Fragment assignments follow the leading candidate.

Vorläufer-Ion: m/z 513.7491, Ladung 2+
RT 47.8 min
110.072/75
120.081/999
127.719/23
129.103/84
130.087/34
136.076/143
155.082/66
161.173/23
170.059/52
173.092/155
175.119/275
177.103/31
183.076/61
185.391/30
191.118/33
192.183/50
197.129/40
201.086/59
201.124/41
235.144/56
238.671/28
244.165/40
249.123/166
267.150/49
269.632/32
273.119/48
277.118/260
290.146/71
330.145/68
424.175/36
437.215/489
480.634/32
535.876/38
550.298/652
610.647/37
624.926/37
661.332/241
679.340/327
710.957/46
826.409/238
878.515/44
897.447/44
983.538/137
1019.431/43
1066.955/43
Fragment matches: y(1)+ +R (175.119) | y(2)+ +D (290.146) | y(3)+ +F (437.215) | y(4)+ +L (550.298) | y(5)+ +E (679.340) | y(6)+ +F (826.409) | y(7)+ +A (897.447) | b(2)+ +EA (201.086) | y(2)-NH3+ (273.119) | y(5)-H2O+ (661.332) | b(2)-H2O+ (183.076) | b(3)-H2O+ (330.145) | a(2)+ (173.092) | internal-FE-CO (249.123) | internal-FE (277.118) | imm(F) (120.081)
Peptide matches:
1) EAFELFDR [moderate]
2) EAFQ(deam)LFDR [very weak]
More than one sequence is compatible with the scan.

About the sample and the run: The sample derives from Homo sapiens. The enzyme used for digestion was trypsin. Fragmentation: HCD.